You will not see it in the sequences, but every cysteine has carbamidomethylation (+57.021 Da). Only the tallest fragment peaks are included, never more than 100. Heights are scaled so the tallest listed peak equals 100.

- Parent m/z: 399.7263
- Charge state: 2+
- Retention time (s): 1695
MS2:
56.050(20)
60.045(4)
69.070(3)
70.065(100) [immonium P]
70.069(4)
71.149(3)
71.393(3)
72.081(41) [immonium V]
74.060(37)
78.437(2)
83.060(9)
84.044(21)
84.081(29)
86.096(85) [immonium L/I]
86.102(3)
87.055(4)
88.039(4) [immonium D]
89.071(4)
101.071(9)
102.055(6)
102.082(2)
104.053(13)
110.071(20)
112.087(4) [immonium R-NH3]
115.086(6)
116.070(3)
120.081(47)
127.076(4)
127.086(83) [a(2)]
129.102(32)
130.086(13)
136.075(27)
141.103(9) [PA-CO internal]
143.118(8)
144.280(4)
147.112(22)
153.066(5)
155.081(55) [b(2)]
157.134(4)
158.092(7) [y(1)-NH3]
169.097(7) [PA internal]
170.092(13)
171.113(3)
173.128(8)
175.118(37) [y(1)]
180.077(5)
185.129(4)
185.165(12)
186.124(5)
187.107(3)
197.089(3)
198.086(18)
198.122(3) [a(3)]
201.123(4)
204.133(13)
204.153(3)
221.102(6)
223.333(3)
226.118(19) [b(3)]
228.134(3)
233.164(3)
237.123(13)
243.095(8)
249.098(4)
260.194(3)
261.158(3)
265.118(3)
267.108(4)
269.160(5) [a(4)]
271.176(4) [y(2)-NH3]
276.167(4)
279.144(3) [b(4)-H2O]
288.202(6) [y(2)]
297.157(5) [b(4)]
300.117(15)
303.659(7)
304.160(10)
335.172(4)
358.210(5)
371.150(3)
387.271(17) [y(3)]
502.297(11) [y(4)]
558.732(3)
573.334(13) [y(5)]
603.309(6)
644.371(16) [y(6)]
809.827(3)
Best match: GPAADVIR
Confidence in the match: confident
Modified residues: none | Molecular formula: C34H59N11O11 | Error: -1.9 ppm | Matched intensity: 48% | Bond coverage: 6 of 7 | From protein: Paraneoplastic antigen Ma1 (PNMA1, Q8ND90) | Location: 208-215 | Measured neutral mass: 797.438 Da

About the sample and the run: The study covers Caenorhabditis elegans and Homo sapiens. Peptides were produced with trypsin as the protease. The instrument in this experiment was Q Exactive HF; ions were fragmented by HCD.